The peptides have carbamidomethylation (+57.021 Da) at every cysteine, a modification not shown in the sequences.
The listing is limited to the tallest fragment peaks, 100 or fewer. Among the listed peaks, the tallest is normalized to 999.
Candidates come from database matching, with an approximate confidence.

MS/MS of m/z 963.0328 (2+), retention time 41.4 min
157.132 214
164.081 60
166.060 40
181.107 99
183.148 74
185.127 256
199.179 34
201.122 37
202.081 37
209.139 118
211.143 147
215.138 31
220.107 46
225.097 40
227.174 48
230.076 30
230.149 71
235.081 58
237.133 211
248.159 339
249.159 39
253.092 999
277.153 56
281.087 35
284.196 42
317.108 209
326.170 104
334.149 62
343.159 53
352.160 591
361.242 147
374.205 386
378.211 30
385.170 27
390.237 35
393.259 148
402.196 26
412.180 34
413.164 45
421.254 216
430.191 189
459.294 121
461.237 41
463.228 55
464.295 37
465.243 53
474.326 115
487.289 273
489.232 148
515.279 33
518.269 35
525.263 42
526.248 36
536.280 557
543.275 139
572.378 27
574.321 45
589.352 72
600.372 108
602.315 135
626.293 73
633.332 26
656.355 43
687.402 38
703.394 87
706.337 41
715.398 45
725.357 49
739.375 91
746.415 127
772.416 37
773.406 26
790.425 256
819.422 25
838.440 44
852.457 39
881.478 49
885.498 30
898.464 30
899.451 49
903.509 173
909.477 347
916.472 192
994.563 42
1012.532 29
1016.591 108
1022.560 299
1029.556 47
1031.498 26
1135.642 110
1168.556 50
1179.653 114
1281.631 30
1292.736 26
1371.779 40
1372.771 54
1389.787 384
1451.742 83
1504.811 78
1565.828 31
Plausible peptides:
- AIVHDPLYIISNDLLTK, 0.99
Modifications: none
Elemental formula: C89H145N21O26
Cleavages seen: 14 of 16
Source protein: Dipeptidyl-peptidase (Fjoh_0416, A5FMW8)
Residues: 510-526
Specificity: one end was not made by the enzyme
Residues the ladder does not order: A1-I2, T16-K17
What each peak is:
157.132	a_2
183.148	internal-PL-CO
185.127	b_2
199.179	internal-II-CO
201.122	internal-IS
202.081	internal-SN
209.139	internal-VH-CO
211.143	internal-PL
215.138	internal-LT
225.097	internal-HD-CO
227.174	internal-II
230.076	internal-ND
230.149	y_2-H2O
237.133	internal-VH
248.159	y_2
249.159	internal-LY-CO
253.092	internal-HD
277.153	internal-LY
284.196	b_3
317.108	internal-SND
326.170	internal-DPL
343.159	internal-NDL
352.160	internal-VHD
361.242	y_3
374.205	internal-PLY
390.237	internal-LYI
393.259	a_4
421.254	b_4
430.191	internal-ISND
463.228	internal-HDPL
465.243	internal-IVHD
474.326	y_4
487.289	internal-PLYI
489.232	internal-DPLY
518.269	b_5-H2O
536.280	b_5
589.352	y_5
600.372	internal-PLYII
633.332	b_6
687.402	internal-PLYIIS
703.394	y_6
746.415	b_7
772.416	y_7-H2O
773.406	y_7-NH3
790.425	y_7
881.478	a_8
885.498	y_8-H2O
903.509	y_8
909.477	b_8
994.563	a_9
1016.591	y_9
1022.560	b_9
1135.642	b_10
1179.653	y_10
1292.736	y_11
1371.779	y_12-H2O
1372.771	y_12-NH3
1389.787	y_12
1451.742	b_13
1504.811	y_13

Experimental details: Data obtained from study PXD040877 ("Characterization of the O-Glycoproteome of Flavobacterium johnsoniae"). Sample from Flavobacterium johnsoniae UW101. Sample conditions: strain: UW101; material: soluble fraction; extract: SDS-PAGE gel bands, trypsin digest. Digestion enzyme: trypsin. MS used: Orbitrap Fusion Lumos.